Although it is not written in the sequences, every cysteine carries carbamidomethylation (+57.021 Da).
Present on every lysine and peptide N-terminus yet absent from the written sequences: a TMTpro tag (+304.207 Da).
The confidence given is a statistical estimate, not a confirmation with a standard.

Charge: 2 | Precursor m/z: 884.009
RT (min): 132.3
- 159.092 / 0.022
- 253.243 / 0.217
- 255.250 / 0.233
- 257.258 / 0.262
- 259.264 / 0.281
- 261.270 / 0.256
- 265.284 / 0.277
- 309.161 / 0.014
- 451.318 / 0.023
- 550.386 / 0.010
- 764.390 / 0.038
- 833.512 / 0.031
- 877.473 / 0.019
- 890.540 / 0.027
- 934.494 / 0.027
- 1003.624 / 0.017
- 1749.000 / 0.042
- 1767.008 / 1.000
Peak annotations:
ion	m/z
y1 +K	451.318
y2 +V	550.386
y4 +PW	833.512
y5 +G	890.540
y6 +L	1003.624
b4	764.390
b5 +L	877.473
b6 +G	934.494
precursor	1767.008
imm(W)	159.092
Rank 1: ALCDLGPWVK
Chance of being right: 90%
PTMs: only the fixed ones
Formula: C69[13C]14H133N15[15N]4O20S
Theoretical neutral mass: 1766.0046 Da
Explained intensity: 43%
Backbone bonds with an ion: 5 of 9
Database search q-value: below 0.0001
Observed mass: 1766.003 Da

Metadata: Organism(s): Cricetulus griseus. Sample details: run type: fraction series; strain: CHO-K1 GS; material: cells; extract: tryptic peptides, high pH reversed-phase fraction; fraction: fraction 4. The peptides result from digestion with trypsin. These spectra were measured on timsTOF Pro.